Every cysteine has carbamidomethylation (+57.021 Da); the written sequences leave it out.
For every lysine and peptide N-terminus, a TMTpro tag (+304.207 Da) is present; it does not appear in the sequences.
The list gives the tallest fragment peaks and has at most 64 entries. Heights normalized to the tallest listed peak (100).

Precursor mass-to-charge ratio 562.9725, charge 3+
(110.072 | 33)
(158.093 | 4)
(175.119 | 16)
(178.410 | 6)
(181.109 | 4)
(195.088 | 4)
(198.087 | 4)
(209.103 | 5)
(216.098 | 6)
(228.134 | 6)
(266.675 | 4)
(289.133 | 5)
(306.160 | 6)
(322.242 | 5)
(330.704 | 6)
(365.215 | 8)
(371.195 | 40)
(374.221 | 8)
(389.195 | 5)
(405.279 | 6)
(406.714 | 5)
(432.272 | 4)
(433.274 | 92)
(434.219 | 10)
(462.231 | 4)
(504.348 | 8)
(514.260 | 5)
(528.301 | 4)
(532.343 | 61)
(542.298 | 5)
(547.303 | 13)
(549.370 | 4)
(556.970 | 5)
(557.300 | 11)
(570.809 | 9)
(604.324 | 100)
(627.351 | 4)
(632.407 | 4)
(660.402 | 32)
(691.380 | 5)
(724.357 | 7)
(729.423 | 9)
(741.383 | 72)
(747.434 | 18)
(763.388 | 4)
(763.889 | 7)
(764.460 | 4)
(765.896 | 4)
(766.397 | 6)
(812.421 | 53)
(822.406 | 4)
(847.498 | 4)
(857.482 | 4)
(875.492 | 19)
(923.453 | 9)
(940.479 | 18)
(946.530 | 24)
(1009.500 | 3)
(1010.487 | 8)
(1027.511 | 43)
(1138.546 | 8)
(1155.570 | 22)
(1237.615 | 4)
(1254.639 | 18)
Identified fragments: 175.12 = y1 +R | 306.16 = y2 +M | 434.22 = y3 +Q | 547.30 = y4 +L | 604.32 = y5 +G | 741.38 = y6 +H | 371.20 = y6 2+ | 812.42 = y7 +A | 406.71 = y7 2+ | 940.48 = y8 +Q | 1027.51 = y9 +S | 514.26 = y9 2+ | 1155.57 = y10 +Q | 1254.64 = y11 +V | 433.27 = b1 +Q | 532.34 = b2 +V | 660.40 = b3 +Q | 747.43 = b4 +S | 875.49 = b5 +Q | 946.53 = b6 +A | 542.30 = b7 2+ +H | 570.81 = b8 2+ +G | 627.35 = b9 2+ +L | 691.38 = b10 2+ +Q | 158.09 = y1-NH3 | 289.13 = y2-NH3 | 724.36 = y6-NH3 | 923.45 = y8-NH3 | 462.23 = y8-NH3 2+ | 1009.50 = y9-H2O | 1010.49 = y9-NH3 | 1138.55 = y10-NH3 | 1237.62 = y11-NH3 | 729.42 = b4-H2O | 857.48 = b5-H2O | 405.28 = a1 | 504.35 = a2 | 632.41 = a3 | 847.50 = a5 | 556.97 = p-H2O 3+ | 557.30 = p-NH3 3+ | 181.11 = internal AH-CO | 195.09 = internal HG | 198.09 = internal QS-H2O | 209.10 = internal AH | 216.10 = internal QS | 228.13 = internal VQ | 110.07 = immonium H
Hits:
1) QVQSQAHGLQMR [near certain, 99%]
Modified residues: only the fixed ones; Monoisotopic mass: 1685.8956 Da; Cleavages seen: 11 of 11; Protein match: Structural maintenance of chromosomes protein 1A (SMC1A, Q14683); Species: Homo sapiens; Stretches of unproven order: none

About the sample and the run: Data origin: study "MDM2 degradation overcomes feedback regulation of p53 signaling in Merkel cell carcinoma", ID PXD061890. Taxonomy: Homo sapiens. Cleaved with trypsin. The peptide ions were fragmented by HCD; the mass spectrometer was Orbitrap Fusion Lumos.